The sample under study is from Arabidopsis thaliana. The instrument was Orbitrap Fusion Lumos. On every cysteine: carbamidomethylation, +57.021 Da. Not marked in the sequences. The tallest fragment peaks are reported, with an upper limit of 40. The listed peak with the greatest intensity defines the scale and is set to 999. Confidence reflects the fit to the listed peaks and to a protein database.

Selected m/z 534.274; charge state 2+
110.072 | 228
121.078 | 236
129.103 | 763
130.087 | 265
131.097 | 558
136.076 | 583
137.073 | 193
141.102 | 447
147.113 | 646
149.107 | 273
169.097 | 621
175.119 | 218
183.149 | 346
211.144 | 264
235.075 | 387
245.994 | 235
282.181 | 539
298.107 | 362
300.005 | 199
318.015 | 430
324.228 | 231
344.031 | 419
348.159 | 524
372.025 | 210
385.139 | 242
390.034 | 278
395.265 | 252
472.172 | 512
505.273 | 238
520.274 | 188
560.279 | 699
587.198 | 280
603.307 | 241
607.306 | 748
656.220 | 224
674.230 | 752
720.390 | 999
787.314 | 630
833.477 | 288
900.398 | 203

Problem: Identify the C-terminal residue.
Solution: Lysine, K.

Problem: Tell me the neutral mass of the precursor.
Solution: It comes to 1066.533 Da, via (m/z − 1.00728) × 2.

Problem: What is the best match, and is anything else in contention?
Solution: M(ox)SILSTAGSGK (prob. 99%)

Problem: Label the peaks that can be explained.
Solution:
ion	m/z
y1 +K	147.113
y6	520.274
y7 +S	607.306
y8 +L	720.390
y9 +I	833.477
b2 +M(ox)S	235.075
b3 +I	348.159
y1-H2O	129.103
y1-NH3	130.087

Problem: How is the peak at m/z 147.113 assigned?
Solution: The annotation at m/z 147.113 is y1, which stands for the last residue (K), charge 1+.

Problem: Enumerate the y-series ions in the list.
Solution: y1, y6, y7, y8 and y9.

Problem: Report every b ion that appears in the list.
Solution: b2 and b3.

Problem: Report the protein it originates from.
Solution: Alpha-glucan phosphorylase 2, cytosolic (PHS2, Q9SD76), residues 808 to 818.